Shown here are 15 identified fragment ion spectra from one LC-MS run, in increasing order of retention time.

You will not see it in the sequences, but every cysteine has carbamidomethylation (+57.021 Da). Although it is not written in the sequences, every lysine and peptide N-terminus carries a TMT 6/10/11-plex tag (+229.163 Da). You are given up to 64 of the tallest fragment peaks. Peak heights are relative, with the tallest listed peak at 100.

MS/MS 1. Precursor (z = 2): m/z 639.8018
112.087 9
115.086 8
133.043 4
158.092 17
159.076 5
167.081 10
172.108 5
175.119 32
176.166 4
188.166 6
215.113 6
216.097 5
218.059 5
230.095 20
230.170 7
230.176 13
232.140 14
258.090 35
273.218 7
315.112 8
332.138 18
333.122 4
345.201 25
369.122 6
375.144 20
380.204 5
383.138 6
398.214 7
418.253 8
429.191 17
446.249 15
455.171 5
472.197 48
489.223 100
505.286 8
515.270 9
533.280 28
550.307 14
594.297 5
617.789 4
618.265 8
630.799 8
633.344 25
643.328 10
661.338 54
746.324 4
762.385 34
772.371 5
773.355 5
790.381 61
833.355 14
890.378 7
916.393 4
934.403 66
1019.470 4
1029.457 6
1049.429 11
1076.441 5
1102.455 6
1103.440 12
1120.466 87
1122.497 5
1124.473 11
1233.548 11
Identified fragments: y1 +R 175.119; y2 +G 232.140; y4 +PC 489.223; y5 +E 618.265; y6 +Q 746.324; y7 +S 833.355; y8 +T 934.403; b2 +DT 446.249; b3 +S 533.280; b4 +Q 661.338; b5 +E 790.381; y1-NH3 158.092; y2-NH3 215.113; y3-NH3 375.144; y4-NH3 472.197; y8-H2O 916.393; b3-H2O 515.270; b4-H2O 643.328; b5-H2O 772.371; b5-NH3 773.355; b7-H2O 1029.457; a2 418.253; a3 505.286; a4 633.344; a5 762.385; parent-H2O 2+ 630.799; internal-SQ 216.097; internal-CG 218.059; internal-PC-CO 230.095; internal-PC 258.090; internal-PCG 315.112; Imm-R-NH3 112.087; Imm-C(cam) 133.043; tag ion 230.170
Candidate: DTSQEPCGR (99%)
Mods: only the fixed ones | Residues the ladder does not order: P6-C7

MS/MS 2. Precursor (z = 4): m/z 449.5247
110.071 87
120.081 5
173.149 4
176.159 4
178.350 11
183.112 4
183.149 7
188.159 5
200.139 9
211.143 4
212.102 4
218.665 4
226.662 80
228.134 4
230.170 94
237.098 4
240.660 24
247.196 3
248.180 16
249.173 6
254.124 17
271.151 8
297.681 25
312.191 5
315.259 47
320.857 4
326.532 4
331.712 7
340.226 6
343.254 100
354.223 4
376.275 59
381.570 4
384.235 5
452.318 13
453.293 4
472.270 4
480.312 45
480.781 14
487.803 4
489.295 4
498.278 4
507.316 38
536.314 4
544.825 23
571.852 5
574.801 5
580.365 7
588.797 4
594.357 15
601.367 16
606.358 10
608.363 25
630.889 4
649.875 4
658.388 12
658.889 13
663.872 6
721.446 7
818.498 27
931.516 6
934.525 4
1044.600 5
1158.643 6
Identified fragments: y1 +K 376.275; y2 +M 507.316; y3 +T 608.363; y4 +L 721.446; y5 +P 818.498; y6 2+ +R 487.803; y7 2+ +N 544.825; y8 2+ +I 601.367; y9 2+ +N 658.388; b1 +L 343.254; b2 +H 480.312; b2 2+ 240.660; b3 +N 594.357; b3 2+ 297.681; b4 2+ +I 354.223; b6 2+ +NR 489.295; b6 3+ 326.532; y7-NH3 2+ 536.314; y9-NH3 2+ 649.875; b6-NH3 2+ 480.781; a1 315.259; a2 452.318; internal-PL-CO 183.149; internal-NI-CO 200.139; internal-PL 211.143; internal-NI 228.134; internal-NR 271.151; internal-PLT 312.191; internal-INR 384.235; internal-NINR 498.278; Imm-H 110.071; tag ion 230.170; y9 2+ isotope 658.889
Candidate: LHNINRPLTMK (99%)
Mods: only the fixed ones | Residues the ladder does not order: none

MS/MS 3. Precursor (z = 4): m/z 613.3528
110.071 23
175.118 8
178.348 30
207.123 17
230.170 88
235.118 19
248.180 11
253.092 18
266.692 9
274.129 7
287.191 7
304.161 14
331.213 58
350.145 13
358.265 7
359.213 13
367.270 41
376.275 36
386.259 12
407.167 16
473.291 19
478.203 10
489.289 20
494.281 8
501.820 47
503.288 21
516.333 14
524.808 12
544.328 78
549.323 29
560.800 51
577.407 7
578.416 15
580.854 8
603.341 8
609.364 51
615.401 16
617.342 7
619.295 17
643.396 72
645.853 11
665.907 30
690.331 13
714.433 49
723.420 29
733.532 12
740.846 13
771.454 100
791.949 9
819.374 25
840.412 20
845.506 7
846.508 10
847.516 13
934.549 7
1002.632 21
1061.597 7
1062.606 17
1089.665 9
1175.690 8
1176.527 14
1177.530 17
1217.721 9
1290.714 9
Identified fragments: y1 +K 376.275; y2 +K 733.532; y2 2+ 367.270; y5 +PGD 1002.632; y5 2+ 501.820; y6 +S 1089.665; y7 2+ +A 580.854; y8 +G 1217.721; y8 2+ 609.364; y9 2+ +I 665.907; y10 2+ +D 723.420; y11 2+ +H 791.949; y14 3+ +AGP 603.341; b1 +G 287.191; b2 +V 386.259; b3 +S 473.291; b4 +A 544.328; b5 +V 643.396; b6 +A 714.433; b7 +G 771.454; b9 2+ +PH 503.288; b10 2+ +D 560.800; b11 2+ +I 617.342; b12 2+ +G 645.853; b9-H2O 2+ 494.281; a2 358.265; a4 516.333; a5 615.401; internal-PH-CO 207.123; internal-PH 235.118; internal-HD 253.092; internal-PHD 350.145; internal-GPHD 407.167; Imm-H 110.071; tag ion 230.170
Candidate: GVSAVAGPHDIGASPGDKK (99%)
Mods: only the fixed ones | Taxon: Homo sapiens | Residues the ladder does not order: P15-D17
Probable second peptide in the scan: EMEAELEDERK, charge 3, m/z 612.98; its peaks: b3 619.295; b4 690.331; b5 819.374; b8 1176.527

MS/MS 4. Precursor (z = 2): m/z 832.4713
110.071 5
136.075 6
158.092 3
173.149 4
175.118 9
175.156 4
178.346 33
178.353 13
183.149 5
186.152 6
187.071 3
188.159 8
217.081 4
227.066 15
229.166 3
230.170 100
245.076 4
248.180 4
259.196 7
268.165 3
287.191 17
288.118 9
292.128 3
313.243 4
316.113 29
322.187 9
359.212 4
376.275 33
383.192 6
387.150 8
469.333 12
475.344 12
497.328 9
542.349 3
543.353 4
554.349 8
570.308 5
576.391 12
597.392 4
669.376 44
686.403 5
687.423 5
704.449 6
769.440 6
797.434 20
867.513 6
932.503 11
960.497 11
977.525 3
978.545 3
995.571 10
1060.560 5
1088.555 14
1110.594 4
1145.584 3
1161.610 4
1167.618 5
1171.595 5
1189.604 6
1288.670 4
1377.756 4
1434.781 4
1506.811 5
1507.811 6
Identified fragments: y1 +K 376.275; y2 +V 475.344; y3 +T 576.391; y4 +Q 704.449; y5 +Y 867.513; y6 +Q 995.571; y7 +D 1110.594; y8 +G 1167.618; y10 +PL 1377.756; b1 +G 287.191; b3 +PL 497.328; b4 +G 554.349; b5 +D 669.376; b6 +Q 797.434; b7 +Y 960.497; b8 +Q 1088.555; b9 +T 1189.604; b10 +V 1288.670; y4-NH3 687.423; y6-NH3 978.545; b9-H2O 1171.595; a1 259.196; a3 469.333; a6 769.440; a7 932.503; a8 1060.560; a9 1161.610; internal-PLG 268.165; internal-QY 292.128; internal-PLGD 383.192; Imm-Y 136.075; tag ion 230.170
Candidate: GPLGDQYQTVK (99%)
Mods: only the fixed ones | Taxon: Homo sapiens | Residues the ladder does not order: P2-L3

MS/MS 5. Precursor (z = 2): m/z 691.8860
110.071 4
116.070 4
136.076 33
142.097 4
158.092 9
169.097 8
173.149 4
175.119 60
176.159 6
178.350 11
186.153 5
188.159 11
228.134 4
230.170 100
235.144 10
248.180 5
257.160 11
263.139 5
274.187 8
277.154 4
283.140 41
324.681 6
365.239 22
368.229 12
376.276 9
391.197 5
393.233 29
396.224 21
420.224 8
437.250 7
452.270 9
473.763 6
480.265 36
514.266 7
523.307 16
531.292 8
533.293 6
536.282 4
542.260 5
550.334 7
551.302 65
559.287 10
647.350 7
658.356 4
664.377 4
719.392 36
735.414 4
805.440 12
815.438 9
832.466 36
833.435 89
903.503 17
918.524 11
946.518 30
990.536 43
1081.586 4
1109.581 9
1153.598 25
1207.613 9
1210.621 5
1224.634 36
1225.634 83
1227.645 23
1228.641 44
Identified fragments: y1 +R 175.119; y2 +V 274.187; y3 +Y 437.250; y4 +L 550.334; y5 +N 664.377; y6 +A 735.414; y7 +P 832.466; y8 +A 903.503; y9 +S 990.536; b1 +Y 393.233; b2 +S 480.265; b3 +A 551.302; b5 +PA 719.392; b6 +N 833.435; b7 +L 946.518; b8 +Y 1109.581; y1-NH3 158.092; y2-NH3 257.160; y3-NH3 420.224; y5-NH3 647.350; b3-H2O 533.293; a1 365.239; a2 452.270; a3 523.307; a6 805.440; a7 918.524; a8 1081.586; internal-AP 169.097; internal-NL 228.134; internal-YV-CO 235.144; internal-YV 263.139; internal-LY 277.154; internal-PAN 283.140; internal-NLY 391.197; internal-PANL 396.224; internal-PANLY 559.287; internal-PANLYV 658.356; Imm-Y 136.076; tag ion 230.170
Candidate: YSAPANLYVR (99%)
Mods: only the fixed ones | Residues the ladder does not order: none

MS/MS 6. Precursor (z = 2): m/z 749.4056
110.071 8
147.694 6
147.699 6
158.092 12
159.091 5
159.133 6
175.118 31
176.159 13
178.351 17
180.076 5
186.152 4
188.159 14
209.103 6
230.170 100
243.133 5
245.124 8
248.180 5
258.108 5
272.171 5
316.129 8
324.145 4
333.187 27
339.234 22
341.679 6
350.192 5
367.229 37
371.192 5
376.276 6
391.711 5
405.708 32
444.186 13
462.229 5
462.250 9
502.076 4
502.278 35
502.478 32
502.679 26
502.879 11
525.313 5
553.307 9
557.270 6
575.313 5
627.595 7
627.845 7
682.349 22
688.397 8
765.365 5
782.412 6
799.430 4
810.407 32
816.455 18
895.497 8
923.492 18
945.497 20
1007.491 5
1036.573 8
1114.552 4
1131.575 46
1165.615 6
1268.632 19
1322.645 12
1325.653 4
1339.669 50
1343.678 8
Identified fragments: y1 +R 175.118; y3 +AS 333.187; y4 +E 462.229; y5 +L 575.313; y6 +L 688.397; y7 +Q 816.455; y8 +E 945.497; y9 +W 1131.575; b1 +H 367.229; b2 +W 553.307; b3 +E 682.349; b4 +Q 810.407; b5 +L 923.492; b5 2+ 462.250; b6 +L 1036.573; b7 +E 1165.615; y1-NH3 158.092; y2-NH3 245.124; y7-NH3 799.430; y9-NH3 1114.552; a1 339.234; a2 525.313; a4 782.412; a5 895.497; internal-LE 243.133; internal-EQ 258.108; internal-WE 316.129; internal-EQL 371.192; internal-WEQ 444.186; internal-WEQL 557.270; Imm-H 110.071; Imm-W 159.091; tag ion 230.170
Candidate: HWEQLLEASR (99%)
Mods: only the fixed ones | Taxon: Mus musculus | Residues the ladder does not order: A8-S9

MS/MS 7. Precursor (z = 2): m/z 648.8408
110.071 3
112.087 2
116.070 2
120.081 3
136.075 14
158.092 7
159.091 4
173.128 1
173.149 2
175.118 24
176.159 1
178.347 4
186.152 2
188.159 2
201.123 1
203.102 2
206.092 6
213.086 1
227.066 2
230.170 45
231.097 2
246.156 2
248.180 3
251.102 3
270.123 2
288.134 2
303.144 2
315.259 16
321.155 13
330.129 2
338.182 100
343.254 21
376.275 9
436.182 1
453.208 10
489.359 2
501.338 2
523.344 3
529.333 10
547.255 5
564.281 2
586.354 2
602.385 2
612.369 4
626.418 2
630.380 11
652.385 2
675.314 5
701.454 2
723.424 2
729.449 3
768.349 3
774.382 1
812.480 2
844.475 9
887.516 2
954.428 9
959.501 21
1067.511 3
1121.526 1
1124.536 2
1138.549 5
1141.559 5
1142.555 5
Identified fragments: y1 +R 175.118; y2 +Y 338.182; y3 +D 453.208; y6 +TVD 768.349; y7 +W 954.428; b1 +I 343.254; b2 +W 529.333; b3 +T 630.380; b4 +V 729.449; b5 +D 844.475; b6 +D 959.501; y1-NH3 158.092; y2-NH3 321.155; y3-NH3 436.182; b3-H2O 612.369; a1 315.259; a2 501.338; a3 602.385; a4 701.454; internal-TV-CO 173.128; internal-TV 201.123; internal-WT-H2O 270.123; internal-WT 288.134; internal-VDD 330.129; Imm-R-NH3 112.087; Imm-Y 136.075; Imm-W 159.091; tag ion 230.170
Candidate: IWTVDDYR (99%)
Mods: only the fixed ones | Residues the ladder does not order: none

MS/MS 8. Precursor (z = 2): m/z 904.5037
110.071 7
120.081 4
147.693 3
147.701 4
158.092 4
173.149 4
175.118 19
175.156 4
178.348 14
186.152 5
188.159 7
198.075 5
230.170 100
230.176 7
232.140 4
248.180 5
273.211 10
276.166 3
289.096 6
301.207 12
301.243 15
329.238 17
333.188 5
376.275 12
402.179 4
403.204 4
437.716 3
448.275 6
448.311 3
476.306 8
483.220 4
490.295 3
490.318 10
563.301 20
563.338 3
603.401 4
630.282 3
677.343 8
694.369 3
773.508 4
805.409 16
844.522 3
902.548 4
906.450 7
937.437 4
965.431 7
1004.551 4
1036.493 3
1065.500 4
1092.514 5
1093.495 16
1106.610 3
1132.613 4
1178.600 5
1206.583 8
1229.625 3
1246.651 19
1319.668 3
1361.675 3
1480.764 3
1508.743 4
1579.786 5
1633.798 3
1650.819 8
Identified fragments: y1 +K 376.275; y2 +N 490.318; y3 +I 603.401; y5 +GL 773.508; y6 +E 902.548; b1 +V 329.238; b2 +F 476.306; b3 +S 563.338; b6 +NND 906.450; b8 +EG 1092.514; a1 301.243; a2 448.311; Imm-F 120.081; tag ion 230.170
Candidate: VFSNNDEGLINK (99%)
Mods: only the fixed ones | Taxon: Homo sapiens | Residues the ladder does not order: N4-D6
Probable second peptide in the scan: AFDNQCQILLTTR, charge 2, m/z 904.98; its peaks: y1 175.118; y2 276.166; b2 448.275; y4 490.295; b3 563.301; b4 677.343; y7 844.522; b6 965.431; y8 1004.551; b7 1093.495; y9 1132.613; b8 1206.583; y10 1246.651; b9 1319.668; y11 1361.675; y12 1508.743

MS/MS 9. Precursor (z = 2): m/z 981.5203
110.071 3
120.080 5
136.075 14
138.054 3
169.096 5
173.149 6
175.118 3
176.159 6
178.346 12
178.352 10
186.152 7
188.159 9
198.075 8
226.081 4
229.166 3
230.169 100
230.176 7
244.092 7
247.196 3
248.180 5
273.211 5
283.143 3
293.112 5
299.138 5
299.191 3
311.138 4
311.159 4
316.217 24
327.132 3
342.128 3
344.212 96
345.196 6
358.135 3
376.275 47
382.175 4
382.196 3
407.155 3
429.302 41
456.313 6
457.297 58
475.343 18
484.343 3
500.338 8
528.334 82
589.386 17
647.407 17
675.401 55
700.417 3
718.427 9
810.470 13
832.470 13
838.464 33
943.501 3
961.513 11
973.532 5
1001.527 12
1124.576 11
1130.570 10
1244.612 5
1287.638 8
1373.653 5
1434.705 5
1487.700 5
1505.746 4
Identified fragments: y1 +K 376.275; y2 +V 475.343; y3 +N 589.386; y4 +E 718.427; y5 +N 832.470; y6 +E 961.513; y7 +Y 1124.576; y8 +Y 1287.638; y9 +F 1434.705; y10 +A 1505.746; b1 +N 344.212; b2 +I 457.297; b3 +A 528.334; b4 +F 675.401; b5 +Y 838.464; b6 +Y 1001.527; b7 +E 1130.570; b8 +N 1244.612; b9 +E 1373.653; b10 +N 1487.700; y4-H2O 700.417; y6-H2O 943.501; a1 316.217; a2 429.302; a3 500.338; a4 647.407; a5 810.470; a6 973.532; internal-EN-H2O 226.081; internal-EN 244.092; internal-FY-CO 283.143; internal-YE 293.112; internal-YY-CO 299.138; internal-FY 311.138; internal-YY 327.132; internal-NEN 358.135; internal-AFY 382.175; internal-YEN 407.155; Imm-F 120.080; Imm-Y 136.075; tag ion 230.169
Candidate: NIAFYYENENVK (99%)
Mods: only the fixed ones | Taxon: Homo sapiens | Residues the ladder does not order: none

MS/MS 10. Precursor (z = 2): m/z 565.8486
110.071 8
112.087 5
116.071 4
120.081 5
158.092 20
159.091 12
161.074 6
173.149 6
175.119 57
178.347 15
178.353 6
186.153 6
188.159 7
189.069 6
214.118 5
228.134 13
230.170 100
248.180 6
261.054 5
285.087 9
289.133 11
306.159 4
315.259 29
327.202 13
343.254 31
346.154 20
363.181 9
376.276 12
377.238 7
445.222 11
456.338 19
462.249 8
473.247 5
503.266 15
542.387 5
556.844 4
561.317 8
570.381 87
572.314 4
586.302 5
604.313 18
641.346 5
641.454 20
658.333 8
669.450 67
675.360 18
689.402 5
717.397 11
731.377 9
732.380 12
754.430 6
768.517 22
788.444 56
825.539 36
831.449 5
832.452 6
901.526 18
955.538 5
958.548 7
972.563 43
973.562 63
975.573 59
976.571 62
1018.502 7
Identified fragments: y1 +R 175.119; y2 +M 306.159; y3 +G 363.181; y4 +V 462.249; y5 +V 561.317; y6 +N 675.360; y7 +L 788.444; b1 +I 343.254; b2 +L 456.338; b3 +N 570.381; b4 +V 669.450; b5 +V 768.517; b6 +G 825.539; y1-NH3 158.092; y2-NH3 289.133; y3-NH3 346.154; y4-NH3 445.222; y6-NH3 658.333; a1 315.259; a3 542.387; a4 641.454; parent-H2O 2+ 556.844; internal-GM-CO 161.074; internal-GM 189.069; internal-NV 214.118; internal-LN 228.134; internal-LNV 327.202; Imm-R-NH3 112.087; tag ion 230.170
Candidate: ILNVVGMR (99%)
Mods: only the fixed ones | Residues the ladder does not order: none

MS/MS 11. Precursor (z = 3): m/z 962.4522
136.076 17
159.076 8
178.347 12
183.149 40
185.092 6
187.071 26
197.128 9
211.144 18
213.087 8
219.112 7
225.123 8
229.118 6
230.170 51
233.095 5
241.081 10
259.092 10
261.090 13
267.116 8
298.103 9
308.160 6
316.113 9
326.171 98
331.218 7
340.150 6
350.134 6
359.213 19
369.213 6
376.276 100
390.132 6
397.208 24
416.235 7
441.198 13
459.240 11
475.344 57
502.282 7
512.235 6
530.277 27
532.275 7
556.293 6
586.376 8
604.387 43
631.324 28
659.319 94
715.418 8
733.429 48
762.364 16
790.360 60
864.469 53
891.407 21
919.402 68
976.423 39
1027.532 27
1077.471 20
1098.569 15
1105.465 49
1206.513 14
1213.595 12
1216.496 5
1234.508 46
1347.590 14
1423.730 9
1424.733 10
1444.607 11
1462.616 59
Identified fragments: y1 +K 376.276; y2 +V 475.344; y3 +E 604.387; y4 +E 733.429; y5 +M 864.469; y6 +Y 1027.532; y7 +A 1098.569; y8 +D 1213.595; y10 +PL 1423.730; b1 +E 359.213; b2 +G 416.235; b3 +N 530.277; b4 +E 659.319; b5 +M 790.360; b6 +E 919.402; b7 +G 976.423; b8 +E 1105.465; b9 +E 1234.508; b10 +L 1347.590; b11 +D 1462.616; y3-H2O 586.376; y4-H2O 715.418; b9-H2O 1216.496; b11-H2O 1444.607; a1 331.218; a3 502.282; a4 631.324; a5 762.364; a6 891.407; a8 1077.471; a9 1206.513; internal-EG-CO 159.076; internal-PL-CO 183.149; internal-DP-CO 185.092; internal-EG 187.071; internal-PL 211.144; internal-DP 213.087; internal-LD 229.118; internal-EM-CO 233.095; internal-EE-H2O 241.081; internal-EE 259.092; internal-EM 261.090; internal-EGE-H2O 298.103; internal-EGE 316.113; internal-LDP 326.171; internal-DAY 350.134; internal-EME 390.132; internal-PLDA 397.208; internal-DPLD 441.198; Imm-Y 136.076; tag ion 230.170; y10 isotope 1424.733
Candidate: EGNEMEGEELDPLDAYMEEVK (99%)
Mods: only the fixed ones | Taxon: Homo sapiens | Residues the ladder does not order: P12-L13

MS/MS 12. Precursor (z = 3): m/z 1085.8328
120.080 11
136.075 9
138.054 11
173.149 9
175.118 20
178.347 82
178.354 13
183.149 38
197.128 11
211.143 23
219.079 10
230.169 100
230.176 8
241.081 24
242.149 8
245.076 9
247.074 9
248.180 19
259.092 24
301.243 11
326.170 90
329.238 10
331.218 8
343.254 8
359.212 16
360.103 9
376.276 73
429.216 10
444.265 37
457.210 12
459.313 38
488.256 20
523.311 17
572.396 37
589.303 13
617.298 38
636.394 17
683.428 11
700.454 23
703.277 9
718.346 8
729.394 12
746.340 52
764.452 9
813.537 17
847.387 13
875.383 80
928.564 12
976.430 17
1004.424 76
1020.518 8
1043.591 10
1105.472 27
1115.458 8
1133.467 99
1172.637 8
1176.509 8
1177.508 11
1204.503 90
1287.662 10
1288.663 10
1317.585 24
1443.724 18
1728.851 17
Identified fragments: y1 +K 376.276; y2 +M(ox) 523.311; y3 +L 636.394; y4 +Q 764.452; b1 +E 359.212; b2 +E 488.256; b3 +E 617.298; b4 +E 746.340; b5 +E 875.383; b6 +E 1004.424; b7 +E 1133.467; b8 +A 1204.503; b9 +L 1317.585; y2-CH4SO 459.313; y3-CH4SO 572.396; y4-CH4SO 700.454; y5-CH4SO 813.537; y6-CH4SO 928.564; y7-CH4SO 1043.591; y8-CH4SO 1172.637; y9-CH4SO 1287.662; b7-H2O 1115.458; a1 331.218; a3 589.303; a4 718.346; a5 847.387; a6 976.430; a7 1105.472; a8 1176.509; internal-LP-CO 183.149; internal-LP 211.143; internal-DM-CO 219.079; internal-EE-H2O 241.081; internal-LQ 242.149; internal-DE 245.076; internal-DM 247.074; internal-EE 259.092; internal-PLD 326.170; internal-DED 360.103; internal-PLDM 457.210; internal-PLDMMD 703.277; tag ion 230.169; a8 isotope 1177.508; y9-CH4SO isotope 1288.663
Candidate: EEEEEEEALPLDMMDEDDLQLM(ox)K (99%)
Mods: oxidation on M22 | Taxon: Homo sapiens | Residues the ladder does not order: P10-L19

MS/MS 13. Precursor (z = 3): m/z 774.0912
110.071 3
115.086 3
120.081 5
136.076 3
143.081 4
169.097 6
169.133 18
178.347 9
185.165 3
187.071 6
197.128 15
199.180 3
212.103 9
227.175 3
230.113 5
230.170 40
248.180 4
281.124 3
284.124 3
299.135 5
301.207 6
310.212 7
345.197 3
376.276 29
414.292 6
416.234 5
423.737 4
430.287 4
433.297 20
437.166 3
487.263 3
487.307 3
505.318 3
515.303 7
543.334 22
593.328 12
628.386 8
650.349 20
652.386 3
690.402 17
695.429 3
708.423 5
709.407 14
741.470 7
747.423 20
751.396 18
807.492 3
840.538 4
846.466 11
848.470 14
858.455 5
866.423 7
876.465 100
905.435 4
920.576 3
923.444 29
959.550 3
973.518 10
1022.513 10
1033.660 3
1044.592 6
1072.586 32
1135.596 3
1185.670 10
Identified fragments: y1 +K 376.276; y2 +G 433.297; y3 +C 593.328; y4 +G 650.349; y5 +T 751.396; y6 +D 866.423; y7 +G 923.444; y8 +V 1022.513; y9 +L 1135.596; b1 +A 301.207; b2 +L 414.292; b3 +E 543.334; b4 +F 690.402; b5 +G 747.423; b6 +E 876.465; b7 +P 973.518; b8 +V 1072.586; b9 +L 1185.670; y7-H2O 905.435; b6-H2O 858.455; a6 848.470; a8 1044.592; internal-PV-CO 169.133; internal-GE 187.071; internal-PV 197.128; internal-LL-CO 199.180; internal-LL 227.175; internal-GEP 284.124; internal-PVL 310.212; Imm-F 120.081; tag ion 230.170
Candidate: ALEFGEPVLLVGDTGCGK (99%)
Mods: only the fixed ones | Residues the ladder does not order: none

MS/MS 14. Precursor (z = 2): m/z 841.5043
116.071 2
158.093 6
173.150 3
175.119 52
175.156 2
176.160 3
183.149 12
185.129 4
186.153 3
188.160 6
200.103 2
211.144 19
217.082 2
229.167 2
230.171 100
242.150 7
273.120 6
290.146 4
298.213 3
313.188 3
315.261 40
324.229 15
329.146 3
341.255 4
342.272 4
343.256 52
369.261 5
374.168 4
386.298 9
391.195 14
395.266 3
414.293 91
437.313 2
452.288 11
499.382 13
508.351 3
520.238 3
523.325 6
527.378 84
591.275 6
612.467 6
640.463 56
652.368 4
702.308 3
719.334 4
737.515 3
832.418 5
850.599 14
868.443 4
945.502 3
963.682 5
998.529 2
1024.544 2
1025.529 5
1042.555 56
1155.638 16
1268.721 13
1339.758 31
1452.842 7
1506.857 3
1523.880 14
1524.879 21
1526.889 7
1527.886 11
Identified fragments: y1 +R 175.119; y2 +D 290.146; y3 +T 391.195; y4 +E 520.238; y5 +A 591.275; y6 +Q 719.334; y7 +L 832.418; y8 +L 945.502; y9 +P 1042.555; y10 +L 1155.638; y11 +L 1268.721; y12 +A 1339.758; b1 +I 343.256; b2 +A 414.293; b3 +L 527.378; b4 +L 640.463; b5 +P 737.515; b6 +L 850.599; b7 +L 963.682; y1-NH3 158.093; y2-NH3 273.120; y3-NH3 374.168; y6-NH3 702.308; y9-H2O 1024.544; y9-NH3 1025.529; a1 315.261; a2 386.298; a3 499.382; a4 612.467; internal-LP-CO 183.149; internal-AL 185.129; internal-QA 200.103; internal-LP 211.144; internal-TD 217.082; internal-LQ 242.150; internal-ALL 298.213; internal-LQA 313.188; internal-LLP 324.229; internal-QAE 329.146; internal-ALLP 395.266; internal-LLPL 437.313; internal-PLLQ 452.288; internal-PLLQA 523.325; internal-PLLQAE 652.368; tag ion 230.171
Candidate: IALLPLLQAETDR (99%)
Mods: only the fixed ones | Taxon: Homo sapiens | Residues the ladder does not order: none

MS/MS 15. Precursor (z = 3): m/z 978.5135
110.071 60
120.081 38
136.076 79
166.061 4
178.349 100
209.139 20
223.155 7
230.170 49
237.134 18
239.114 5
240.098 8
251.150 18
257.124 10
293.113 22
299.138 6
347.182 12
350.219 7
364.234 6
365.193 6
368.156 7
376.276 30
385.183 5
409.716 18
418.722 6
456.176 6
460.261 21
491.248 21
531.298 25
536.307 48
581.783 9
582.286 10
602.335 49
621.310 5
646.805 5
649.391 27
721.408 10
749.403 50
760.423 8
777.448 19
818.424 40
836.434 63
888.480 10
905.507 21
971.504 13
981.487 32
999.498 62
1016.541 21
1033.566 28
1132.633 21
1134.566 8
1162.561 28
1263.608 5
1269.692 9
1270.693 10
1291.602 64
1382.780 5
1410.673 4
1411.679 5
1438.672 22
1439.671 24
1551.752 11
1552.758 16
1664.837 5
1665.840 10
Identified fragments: y1 +K 376.276; y2 +C 536.307; y3 +I 649.391; y4 +Q 777.448; y5 +Q 905.507; y6 +Q 1033.566; y7 +V 1132.633; y8 +H 1269.692; y9 +L 1382.780; b2 +TE 460.261; b3 +A 531.298; b4 +A 602.335; b5 +F 749.403; b6 +S 836.434; b7 +Y 999.498; b8 +Y 1162.561; b9 +E 1291.602; b10 +F 1438.672; b11 +L 1551.752; b12 +L 1664.837; y4-NH3 760.423; y5-NH3 888.480; y6-NH3 1016.541; b6-H2O 818.424; b7-H2O 981.487; b17-NH3 2+ 1134.566; a5 721.408; a7 971.504; a9 1263.608; a10 1410.673; internal-HV-CO 209.139; internal-LH-CO 223.155; internal-HV 237.134; internal-LH 251.150; internal-QQ 257.124; internal-YE 293.113; internal-LHV 350.219; internal-LLH 364.234; internal-HVQ 365.193; internal-QQQ 385.183; internal-YYE 456.176; Imm-H 110.071; Imm-F 120.081; Imm-Y 136.076; tag ion 230.170; y8 isotope 1270.693; a10 isotope 1411.679; b10 isotope 1439.671; b11 isotope 1552.758; b12 isotope 1665.840
Candidate: TEAAFSYYEFLLHVQQQICK (99%)
Mods: only the fixed ones | Taxon: Homo sapiens | Residues the ladder does not order: T1-E2

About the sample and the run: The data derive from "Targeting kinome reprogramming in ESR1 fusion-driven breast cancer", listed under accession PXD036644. The study covers Homo sapiens and Mus musculus. Sample details: material: patient-derived xenograft tumor; clinical group: ER-positive breast cancer; fraction: 04. Protein digestion was performed with trypsin. Note that the data were acquired on LTQ Orbitrap with HCD fragmentation.